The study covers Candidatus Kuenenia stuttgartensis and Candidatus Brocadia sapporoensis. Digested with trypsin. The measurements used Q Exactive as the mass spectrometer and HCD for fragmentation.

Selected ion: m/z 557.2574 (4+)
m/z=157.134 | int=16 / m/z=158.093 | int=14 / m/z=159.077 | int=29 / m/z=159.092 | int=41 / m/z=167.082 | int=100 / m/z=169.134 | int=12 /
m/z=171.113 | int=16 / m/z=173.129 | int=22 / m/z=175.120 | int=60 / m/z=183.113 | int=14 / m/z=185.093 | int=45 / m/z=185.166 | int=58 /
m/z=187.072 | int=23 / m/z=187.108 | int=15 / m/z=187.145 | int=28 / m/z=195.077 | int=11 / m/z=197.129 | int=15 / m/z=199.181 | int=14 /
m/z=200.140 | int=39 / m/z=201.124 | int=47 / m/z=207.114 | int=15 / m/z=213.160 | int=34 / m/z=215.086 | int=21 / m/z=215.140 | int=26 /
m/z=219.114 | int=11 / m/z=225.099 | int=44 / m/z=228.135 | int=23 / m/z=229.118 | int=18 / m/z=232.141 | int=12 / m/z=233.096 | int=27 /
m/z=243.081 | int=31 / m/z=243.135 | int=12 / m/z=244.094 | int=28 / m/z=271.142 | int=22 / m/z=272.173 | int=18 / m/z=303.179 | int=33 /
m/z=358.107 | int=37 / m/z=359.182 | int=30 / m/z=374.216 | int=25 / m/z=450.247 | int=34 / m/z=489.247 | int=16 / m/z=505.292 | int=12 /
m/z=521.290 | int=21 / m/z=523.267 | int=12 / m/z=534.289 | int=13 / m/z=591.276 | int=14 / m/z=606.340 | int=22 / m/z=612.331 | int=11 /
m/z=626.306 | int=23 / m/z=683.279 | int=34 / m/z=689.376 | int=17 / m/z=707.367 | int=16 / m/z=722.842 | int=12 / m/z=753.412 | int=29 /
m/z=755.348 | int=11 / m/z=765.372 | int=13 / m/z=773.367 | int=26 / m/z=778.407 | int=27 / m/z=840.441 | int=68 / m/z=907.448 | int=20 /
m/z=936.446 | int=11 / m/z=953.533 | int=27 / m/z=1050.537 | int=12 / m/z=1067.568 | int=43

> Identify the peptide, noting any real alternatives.
SHGQTGDVGDLDHEAWAFAGR (99%)

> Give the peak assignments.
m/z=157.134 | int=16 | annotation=? / m/z=158.093 | int=14 | annotation=y1-NH3 / m/z=159.077 | int=29 | annotation=? / m/z=159.092 | int=41 | annotation=immonium W / m/z=167.082 | int=100 | annotation=? / m/z=169.134 | int=12 | annotation=? /
m/z=171.113 | int=16 | annotation=? / m/z=173.129 | int=22 | annotation=? / m/z=175.120 | int=60 | annotation=y1 / m/z=183.113 | int=14 | annotation=? / m/z=185.093 | int=45 | annotation=? / m/z=185.166 | int=58 | annotation=? /
m/z=187.072 | int=23 | annotation=? / m/z=187.108 | int=15 | annotation=? / m/z=187.145 | int=28 | annotation=? / m/z=195.077 | int=11 | annotation=? / m/z=197.129 | int=15 | annotation=? / m/z=199.181 | int=14 | annotation=? /
m/z=200.140 | int=39 | annotation=? / m/z=201.124 | int=47 | annotation=? / m/z=207.114 | int=15 | annotation=? / m/z=213.160 | int=34 | annotation=? / m/z=215.086 | int=21 | annotation=? / m/z=215.140 | int=26 | annotation=? /
m/z=219.114 | int=11 | annotation=? / m/z=225.099 | int=44 | annotation=b2 / m/z=228.135 | int=23 | annotation=? / m/z=229.118 | int=18 | annotation=? / m/z=232.141 | int=12 | annotation=y2 / m/z=233.096 | int=27 | annotation=? /
m/z=243.081 | int=31 | annotation=? / m/z=243.135 | int=12 | annotation=? / m/z=244.094 | int=28 | annotation=? / m/z=271.142 | int=22 | annotation=? / m/z=272.173 | int=18 | annotation=? / m/z=303.179 | int=33 | annotation=y3 /
m/z=358.107 | int=37 | annotation=? / m/z=359.182 | int=30 | annotation=? / m/z=374.216 | int=25 | annotation=? / m/z=450.247 | int=34 | annotation=y4 / m/z=489.247 | int=16 | annotation=? / m/z=505.292 | int=12 | annotation=? /
m/z=521.290 | int=21 | annotation=y5 / m/z=523.267 | int=12 | annotation=? / m/z=534.289 | int=13 | annotation=? / m/z=591.276 | int=14 | annotation=? / m/z=606.340 | int=22 | annotation=? / m/z=612.331 | int=11 | annotation=? /
m/z=626.306 | int=23 | annotation=? / m/z=683.279 | int=34 | annotation=b7 / m/z=689.376 | int=17 | annotation=? / m/z=707.367 | int=16 | annotation=y6 / m/z=722.842 | int=12 | annotation=y13^2 / m/z=753.412 | int=29 | annotation=? /
m/z=755.348 | int=11 | annotation=? / m/z=765.372 | int=13 | annotation=? / m/z=773.367 | int=26 | annotation=? / m/z=778.407 | int=27 | annotation=y7 / m/z=840.441 | int=68 | annotation=? / m/z=907.448 | int=20 | annotation=y8 /
m/z=936.446 | int=11 | annotation=? / m/z=953.533 | int=27 | annotation=? / m/z=1050.537 | int=12 | annotation=? / m/z=1067.568 | int=43 | annotation=?

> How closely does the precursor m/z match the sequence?
Compared with the calculated m/z (557.2544), the error amounts to +5.3 ppm.